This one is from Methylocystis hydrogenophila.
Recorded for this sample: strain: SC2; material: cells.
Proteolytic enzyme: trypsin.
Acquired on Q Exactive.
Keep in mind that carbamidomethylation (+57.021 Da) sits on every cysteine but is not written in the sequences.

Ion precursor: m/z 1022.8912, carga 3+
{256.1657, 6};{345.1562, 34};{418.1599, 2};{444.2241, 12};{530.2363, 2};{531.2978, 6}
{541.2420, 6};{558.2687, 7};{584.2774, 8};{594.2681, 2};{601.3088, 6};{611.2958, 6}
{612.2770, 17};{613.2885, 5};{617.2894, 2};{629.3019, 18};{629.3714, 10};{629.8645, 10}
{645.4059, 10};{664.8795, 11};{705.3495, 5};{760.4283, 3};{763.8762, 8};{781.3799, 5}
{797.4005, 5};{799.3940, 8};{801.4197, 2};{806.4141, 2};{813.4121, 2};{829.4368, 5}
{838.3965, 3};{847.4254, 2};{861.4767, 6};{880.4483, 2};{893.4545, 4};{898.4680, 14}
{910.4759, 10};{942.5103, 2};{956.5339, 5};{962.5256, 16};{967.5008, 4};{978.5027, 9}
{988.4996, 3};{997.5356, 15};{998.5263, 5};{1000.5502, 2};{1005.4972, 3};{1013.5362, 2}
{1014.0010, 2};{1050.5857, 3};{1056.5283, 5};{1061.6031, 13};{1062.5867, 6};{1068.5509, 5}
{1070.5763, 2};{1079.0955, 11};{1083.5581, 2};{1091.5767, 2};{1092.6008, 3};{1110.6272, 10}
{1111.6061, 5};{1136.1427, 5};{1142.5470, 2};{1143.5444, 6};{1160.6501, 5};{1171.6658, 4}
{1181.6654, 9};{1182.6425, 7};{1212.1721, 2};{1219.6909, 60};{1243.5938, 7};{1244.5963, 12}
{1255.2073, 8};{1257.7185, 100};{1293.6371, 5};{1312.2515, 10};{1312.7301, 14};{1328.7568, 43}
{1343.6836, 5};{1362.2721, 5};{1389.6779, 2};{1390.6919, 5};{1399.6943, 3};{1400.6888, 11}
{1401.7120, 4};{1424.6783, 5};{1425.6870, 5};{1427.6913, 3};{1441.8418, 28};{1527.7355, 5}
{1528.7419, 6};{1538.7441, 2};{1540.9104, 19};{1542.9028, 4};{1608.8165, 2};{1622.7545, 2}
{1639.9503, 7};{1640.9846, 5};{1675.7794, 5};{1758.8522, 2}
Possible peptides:
1. TGWVNAPALGTSGSQVIVAPVVTTDAASLKR - confident, 98%
Modified residues: none
Theoretical neutral mass: 3065.6509 Da
Error: +0.3 ppm
Share of listed intensity explained: 57%
Cleavages seen: 19 of 30
Protein match: Ligand-binding protein SH3 (EHO51_15235, A0A3G8M7L2)
Neutral mass: 3065.652 Da
Order not fixed by the main ion series: T1-W3, P7-A8, G13-Q15, I17-V18, A26-R31
Annotated peaks: 345.16: b3 | 444.22: b4 | 531.30: y10 2+ | 541.24: b5-NH3 | 558.27: b5 | 601.31: a6 | 611.30: b6-H2O | 612.28: b6-NH3 | 629.30: b6 | 629.37: y12 2+ | 645.41: y6 | 664.88: y13 2+ | 760.43: y7 | 797.40: b8 | 861.48: y8 | 893.45: b9-NH3 | 910.48: b9 | 956.53: y19 2+ | 962.53: y9 | 967.50: b10 | 1050.59: y21 2+ | 1061.60: y10 | 1068.55: b11 | 1070.58: y22-NH3 2+ | 1079.10: y22 2+ | 1160.65: y11 | 1219.69: y25 2+ | 1255.21: y26 2+ | 1257.72: y12 | 1328.76: y13 | 1399.69: a15 | 1427.69: b15 | 1540.91: y15 | 1639.95: y16